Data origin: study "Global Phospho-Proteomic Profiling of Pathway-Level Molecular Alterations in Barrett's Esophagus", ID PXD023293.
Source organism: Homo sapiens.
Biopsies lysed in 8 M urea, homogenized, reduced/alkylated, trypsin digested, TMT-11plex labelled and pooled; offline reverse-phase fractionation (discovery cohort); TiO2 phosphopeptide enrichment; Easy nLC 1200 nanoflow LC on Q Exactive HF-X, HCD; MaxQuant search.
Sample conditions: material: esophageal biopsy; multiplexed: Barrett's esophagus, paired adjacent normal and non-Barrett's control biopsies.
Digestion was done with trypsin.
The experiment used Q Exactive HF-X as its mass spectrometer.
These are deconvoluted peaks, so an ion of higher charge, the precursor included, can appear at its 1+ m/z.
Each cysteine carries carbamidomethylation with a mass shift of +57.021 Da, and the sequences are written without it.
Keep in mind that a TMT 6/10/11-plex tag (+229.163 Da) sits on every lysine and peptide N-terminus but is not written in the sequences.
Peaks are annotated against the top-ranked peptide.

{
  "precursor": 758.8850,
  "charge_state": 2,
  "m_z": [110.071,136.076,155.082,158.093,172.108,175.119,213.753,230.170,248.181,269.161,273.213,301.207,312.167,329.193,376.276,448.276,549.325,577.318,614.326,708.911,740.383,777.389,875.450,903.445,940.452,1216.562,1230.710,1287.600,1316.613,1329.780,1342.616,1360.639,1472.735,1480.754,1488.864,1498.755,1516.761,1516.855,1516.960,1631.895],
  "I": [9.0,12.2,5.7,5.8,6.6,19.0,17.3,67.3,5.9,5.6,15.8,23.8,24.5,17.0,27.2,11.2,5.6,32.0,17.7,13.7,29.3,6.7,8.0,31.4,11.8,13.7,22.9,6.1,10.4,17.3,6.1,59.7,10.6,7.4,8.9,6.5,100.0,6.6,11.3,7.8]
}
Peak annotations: [(175.119, "y(1)"), (329.193, "y(3)"), (614.326, "y(6)"), (777.389, "y(7)"), (940.452, "y(8)"), (1216.562, "y(10)"), (301.207, "b(1)"), (448.276, "b(2)"), (577.318, "b(3)"), (740.383, "b(4)"), (903.445, "b(5)"), (158.093, "y(1)-NH3"), (312.167, "y(3)-NH3"), (273.213, "a(1)"), (549.325, "a(3)"), (875.450, "a(5)"), (1516.761, "precursor"), (136.076, "immonium Y"), (230.170, "cleaved tag")]
Peptide call: AFEYYPSTPGR
P(correct): 0.99
PTMs: only the fixed ones
Matched intensity: 62%
Protein: Filamin-B (FLNB, O75369)
Organism: Homo sapiens
Neutral mass: 1515.755 Da
Order taken from the database: P6-T8, P9-G10